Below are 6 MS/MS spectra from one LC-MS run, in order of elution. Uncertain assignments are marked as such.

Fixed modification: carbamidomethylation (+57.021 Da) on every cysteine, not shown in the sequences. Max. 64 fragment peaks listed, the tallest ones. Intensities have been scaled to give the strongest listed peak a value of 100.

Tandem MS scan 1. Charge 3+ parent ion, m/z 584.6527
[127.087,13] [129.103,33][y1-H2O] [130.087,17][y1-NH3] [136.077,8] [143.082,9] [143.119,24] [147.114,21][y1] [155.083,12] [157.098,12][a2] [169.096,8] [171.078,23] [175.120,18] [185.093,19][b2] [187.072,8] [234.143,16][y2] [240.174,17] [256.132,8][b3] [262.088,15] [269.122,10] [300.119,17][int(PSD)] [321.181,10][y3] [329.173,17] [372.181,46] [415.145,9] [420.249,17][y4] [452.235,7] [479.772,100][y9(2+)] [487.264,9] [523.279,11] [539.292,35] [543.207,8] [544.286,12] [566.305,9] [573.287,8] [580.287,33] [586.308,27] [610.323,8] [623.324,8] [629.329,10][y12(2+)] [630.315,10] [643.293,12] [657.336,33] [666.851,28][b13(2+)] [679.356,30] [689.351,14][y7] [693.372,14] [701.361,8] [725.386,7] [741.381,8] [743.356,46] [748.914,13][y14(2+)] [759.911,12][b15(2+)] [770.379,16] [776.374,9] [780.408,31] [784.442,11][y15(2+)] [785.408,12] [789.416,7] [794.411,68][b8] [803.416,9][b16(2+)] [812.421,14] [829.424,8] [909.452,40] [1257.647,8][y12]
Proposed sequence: SPAPK(me)PSDLRPGDVSSK (75%)

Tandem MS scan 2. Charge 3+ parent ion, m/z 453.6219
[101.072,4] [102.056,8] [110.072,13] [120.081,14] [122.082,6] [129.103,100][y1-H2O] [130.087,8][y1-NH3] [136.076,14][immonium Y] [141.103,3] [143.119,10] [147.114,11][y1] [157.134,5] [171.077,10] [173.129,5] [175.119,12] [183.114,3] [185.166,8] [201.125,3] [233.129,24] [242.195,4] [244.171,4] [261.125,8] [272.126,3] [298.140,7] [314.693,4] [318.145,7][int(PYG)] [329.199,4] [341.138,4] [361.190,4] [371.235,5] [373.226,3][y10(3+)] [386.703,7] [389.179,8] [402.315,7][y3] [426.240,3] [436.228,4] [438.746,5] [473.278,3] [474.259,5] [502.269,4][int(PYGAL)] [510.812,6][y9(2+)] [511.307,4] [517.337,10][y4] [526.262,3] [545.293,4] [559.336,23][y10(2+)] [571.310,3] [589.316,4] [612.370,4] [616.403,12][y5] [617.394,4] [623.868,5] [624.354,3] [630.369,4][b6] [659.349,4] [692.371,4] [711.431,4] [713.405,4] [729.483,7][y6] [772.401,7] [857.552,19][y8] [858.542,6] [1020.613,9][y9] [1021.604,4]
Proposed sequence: LKPYGALVDK(me2)VK (85%)
Source protein: Collagen alpha-1(VI) chain (COL6A1, P12109) | Residues: 52-63

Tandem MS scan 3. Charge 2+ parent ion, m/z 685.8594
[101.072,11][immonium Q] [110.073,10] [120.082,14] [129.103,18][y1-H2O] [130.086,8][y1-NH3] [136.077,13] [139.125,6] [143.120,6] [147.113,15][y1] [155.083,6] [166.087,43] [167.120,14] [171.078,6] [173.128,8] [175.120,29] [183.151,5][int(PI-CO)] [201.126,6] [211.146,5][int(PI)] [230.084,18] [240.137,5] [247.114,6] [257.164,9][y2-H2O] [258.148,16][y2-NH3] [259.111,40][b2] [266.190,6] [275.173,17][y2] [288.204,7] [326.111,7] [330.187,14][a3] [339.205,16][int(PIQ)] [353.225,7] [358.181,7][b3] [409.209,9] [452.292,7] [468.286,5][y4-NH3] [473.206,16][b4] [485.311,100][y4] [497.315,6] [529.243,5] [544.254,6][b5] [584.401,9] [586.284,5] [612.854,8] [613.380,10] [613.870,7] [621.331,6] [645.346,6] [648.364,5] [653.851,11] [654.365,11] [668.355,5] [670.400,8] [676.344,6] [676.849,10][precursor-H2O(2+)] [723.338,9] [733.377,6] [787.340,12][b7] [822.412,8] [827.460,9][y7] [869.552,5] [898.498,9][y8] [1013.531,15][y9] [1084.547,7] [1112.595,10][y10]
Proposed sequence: (fo)-VMVDANEVPIQK (90%)
Source protein: Glycine amidinotransferase, mitochondrial (GATM, P50440) | Residues: 370-381

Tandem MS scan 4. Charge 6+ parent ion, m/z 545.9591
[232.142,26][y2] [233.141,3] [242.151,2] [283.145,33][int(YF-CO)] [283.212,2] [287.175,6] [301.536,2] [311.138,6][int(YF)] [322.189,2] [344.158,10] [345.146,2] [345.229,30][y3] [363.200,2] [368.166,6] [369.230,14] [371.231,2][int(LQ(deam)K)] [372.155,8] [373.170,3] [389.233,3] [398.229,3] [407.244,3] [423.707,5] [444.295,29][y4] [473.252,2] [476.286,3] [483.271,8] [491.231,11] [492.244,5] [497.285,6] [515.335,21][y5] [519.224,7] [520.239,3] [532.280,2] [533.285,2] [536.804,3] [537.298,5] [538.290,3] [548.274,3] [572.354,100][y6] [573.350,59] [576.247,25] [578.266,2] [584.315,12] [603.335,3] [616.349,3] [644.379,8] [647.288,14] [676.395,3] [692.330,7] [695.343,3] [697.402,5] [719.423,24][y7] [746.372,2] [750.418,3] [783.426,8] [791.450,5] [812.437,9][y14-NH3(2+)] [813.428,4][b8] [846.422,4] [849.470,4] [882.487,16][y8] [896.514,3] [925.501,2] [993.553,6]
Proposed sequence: QGRASDVVLGFAELEGYLQ(deam)KQPYFGAVIGR as its M+1 isotope (40%) / QGRASDVVLGFAELEGYLQKQ(deam)PYFGAVIGR as its M+1 isotope (40%) / QGRASDVVLGFAELEGYLQKQPYFGAVIGR as its M+2 isotope (5%)
A deamidated peptide is hard to tell from a heavier isotope of the unmodified one.
Source protein: Galactose mutarotase (GALM, Q96C23) | Residues: 49-78

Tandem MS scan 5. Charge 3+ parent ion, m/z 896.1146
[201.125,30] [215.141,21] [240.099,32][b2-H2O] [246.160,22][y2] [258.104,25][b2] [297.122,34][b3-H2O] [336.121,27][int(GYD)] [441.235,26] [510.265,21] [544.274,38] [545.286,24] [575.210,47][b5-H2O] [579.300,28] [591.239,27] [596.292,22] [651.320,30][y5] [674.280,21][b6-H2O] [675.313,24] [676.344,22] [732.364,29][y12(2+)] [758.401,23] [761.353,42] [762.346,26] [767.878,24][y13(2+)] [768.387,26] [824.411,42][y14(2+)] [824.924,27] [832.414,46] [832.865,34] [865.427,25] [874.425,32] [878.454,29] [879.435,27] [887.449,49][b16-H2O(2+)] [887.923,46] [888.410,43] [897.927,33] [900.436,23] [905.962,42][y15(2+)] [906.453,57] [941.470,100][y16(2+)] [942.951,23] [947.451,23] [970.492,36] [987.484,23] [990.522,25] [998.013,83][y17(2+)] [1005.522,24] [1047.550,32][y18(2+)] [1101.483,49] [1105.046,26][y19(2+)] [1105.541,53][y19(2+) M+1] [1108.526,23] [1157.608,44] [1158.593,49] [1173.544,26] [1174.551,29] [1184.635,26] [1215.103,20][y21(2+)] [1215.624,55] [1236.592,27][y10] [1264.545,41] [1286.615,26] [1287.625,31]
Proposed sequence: EQGYDVIAYLANIGQK(me2)EDFEEAR (80%)

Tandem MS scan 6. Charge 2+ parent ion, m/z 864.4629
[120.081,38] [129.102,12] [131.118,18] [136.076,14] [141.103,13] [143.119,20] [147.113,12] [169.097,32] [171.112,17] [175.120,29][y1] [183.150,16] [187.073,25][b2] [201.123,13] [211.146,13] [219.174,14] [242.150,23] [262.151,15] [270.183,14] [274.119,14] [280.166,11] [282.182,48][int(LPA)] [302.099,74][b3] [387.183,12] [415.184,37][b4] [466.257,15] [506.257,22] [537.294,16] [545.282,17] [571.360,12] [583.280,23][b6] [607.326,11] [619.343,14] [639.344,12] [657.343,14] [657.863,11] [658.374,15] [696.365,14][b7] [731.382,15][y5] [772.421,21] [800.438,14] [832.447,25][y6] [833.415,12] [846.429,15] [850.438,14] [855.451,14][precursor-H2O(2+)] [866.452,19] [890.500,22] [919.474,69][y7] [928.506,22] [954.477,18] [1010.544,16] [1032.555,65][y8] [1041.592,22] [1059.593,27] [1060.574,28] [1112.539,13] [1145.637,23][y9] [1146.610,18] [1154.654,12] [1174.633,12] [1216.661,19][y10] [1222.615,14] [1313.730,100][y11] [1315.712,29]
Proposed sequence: (fo)-SADLPAIISTWQELR (90%)
Source protein: Serine--tRNA ligase, mitochondrial (SARS2, Q9NP81) | Residues: 83-97

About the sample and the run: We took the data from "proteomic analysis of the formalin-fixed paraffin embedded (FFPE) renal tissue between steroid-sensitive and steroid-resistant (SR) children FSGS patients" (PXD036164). Species of origin: Homo sapiens. The sample: material: kidney biopsy, formalin-fixed paraffin-embedded; clinical group: focal segmental glomerulosclerosis (children). Digestion protease: trypsin. MS instrument: Q Exactive HF | fragmentation: HCD.